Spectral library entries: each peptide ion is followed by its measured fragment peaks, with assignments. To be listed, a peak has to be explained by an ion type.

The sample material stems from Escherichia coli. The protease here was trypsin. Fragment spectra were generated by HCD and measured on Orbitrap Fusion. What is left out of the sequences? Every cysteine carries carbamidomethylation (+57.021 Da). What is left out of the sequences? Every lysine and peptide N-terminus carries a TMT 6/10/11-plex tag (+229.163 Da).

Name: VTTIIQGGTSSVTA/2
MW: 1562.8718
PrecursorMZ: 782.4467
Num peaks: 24
159.076 5 internal-GT
186.087 6 internal-QG
191.102 12 y2
201.123 7 internal-VT
216.097 4 internal-GGT
242.149 8 internal-IQ
272.160 4 y3-H2O
301.250 4 a1
329.244 9 b1
344.156 6 internal-QGGT
430.292 7 b2
513.329 6 b3-H2O
531.339 23 b3
616.428 8 a4
626.412 9 b4-H2O
644.423 100 b4
757.507 76 b5
857.571 5 a6
885.565 47 b6
942.586 18 b7
999.607 20 b8
1100.654 11 b9
1169.674 4 b10-H2O
1256.708 15 b11-H2O
Probability: 0.99